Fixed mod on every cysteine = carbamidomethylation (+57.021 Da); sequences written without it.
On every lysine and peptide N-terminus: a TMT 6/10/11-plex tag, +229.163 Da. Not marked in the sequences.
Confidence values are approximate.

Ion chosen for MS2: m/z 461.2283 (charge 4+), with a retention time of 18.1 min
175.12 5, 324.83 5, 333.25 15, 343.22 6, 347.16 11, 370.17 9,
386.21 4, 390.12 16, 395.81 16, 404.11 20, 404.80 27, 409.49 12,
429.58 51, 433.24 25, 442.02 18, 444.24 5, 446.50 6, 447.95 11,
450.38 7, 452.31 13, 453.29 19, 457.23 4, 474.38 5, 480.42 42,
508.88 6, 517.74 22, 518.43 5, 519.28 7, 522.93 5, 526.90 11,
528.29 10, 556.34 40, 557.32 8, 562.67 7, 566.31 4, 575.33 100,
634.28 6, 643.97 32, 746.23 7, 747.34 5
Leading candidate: LNVHDEDRDDQTR
Confidence in the match: 99%
Alternatives: -
Modifications: only the fixed ones
Chemical formula: C71[13C]4H121N24[15N]O29
Mass error: -1.4 ppm
Matched intensity: 75%
Protein match: Cytoplasmic dynein 1 light intermediate chain 1 (Dync1li1, Q8R1Q8)
Position in protein: 104-116
Taxon: Mus musculus
Peptide ends: one end was not made by the enzyme
Ion assignments:
- y_9^2+, 575.33
- y_10^3+, 429.58
- b_10^3+, 480.42
- b_3, 556.34
- y_10^2+, 643.97
- b_5^2+, 404.80
- y_8^2+ or b_7-H2O^2+, 517.74
- y_3, 404.11
- y_7^2+, 453.29
- b_9^3+, 442.02
- y_6^2+, 395.81
- b_4^2+, 347.16
- b_7^2+, 526.90
- a_3, 528.29
- b_3 M+1, 557.32
- y_4, 519.28
- b_1, 343.22
- y_5, 634.28
- y_7-H2O^2+, 444.24
- y_1, 175.12
- y_3-H2O, 386.21
- b_2, 457.23
- y_9-H2O^2+, 566.31

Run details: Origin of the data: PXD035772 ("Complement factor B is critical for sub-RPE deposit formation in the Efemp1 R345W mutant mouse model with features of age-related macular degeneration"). organism=Mus musculus. Peptides were produced with trypsin as the protease. Fragmentation by CID; spectra measured on Orbitrap Fusion Lumos. Expect fragment mass errors of up to 0.5 m/z.